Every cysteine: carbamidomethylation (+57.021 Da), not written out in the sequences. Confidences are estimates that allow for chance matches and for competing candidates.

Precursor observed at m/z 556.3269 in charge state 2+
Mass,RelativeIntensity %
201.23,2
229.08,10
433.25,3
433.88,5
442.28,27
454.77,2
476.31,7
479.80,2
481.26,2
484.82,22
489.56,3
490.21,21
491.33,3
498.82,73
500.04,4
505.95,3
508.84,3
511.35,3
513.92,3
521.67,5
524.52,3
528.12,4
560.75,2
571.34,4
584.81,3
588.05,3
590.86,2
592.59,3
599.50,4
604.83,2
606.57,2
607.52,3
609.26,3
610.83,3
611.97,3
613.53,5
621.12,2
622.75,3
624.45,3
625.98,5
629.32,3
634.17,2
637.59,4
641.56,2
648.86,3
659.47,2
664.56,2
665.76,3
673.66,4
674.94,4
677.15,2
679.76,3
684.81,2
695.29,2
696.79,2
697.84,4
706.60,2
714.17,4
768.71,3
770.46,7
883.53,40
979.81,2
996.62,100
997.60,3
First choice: LDASVLRQIP
P(correct): 85%
Close rivals: RKDAIALDIP 5%
Modifications: none
Chemical formula: C49H86N14O15
Precursor error: -0.4 ppm
Matched intensity: 54%
Measured neutral mass: 1110.639 Da
Peak labels, taking the likeliest candidate:
996.62: b9
498.82: b9++
883.53: y8
442.28: y8++ or b8++
229.08: b2 or y2
571.34: a6
997.60: b9 iso1

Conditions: Sample species: Schizosaccharomyces pombe OY26. Experimental condition: strain: oy26; material: whole cell lysate; extract: in-gel digest with AspN. The protein sample was treated with Asp-N for digestion. The peptide ions were fragmented by CID; the mass spectrometer was LTQ Orbitrap Elite. Fragment masses are of low resolution, good to about 0.5 m/z.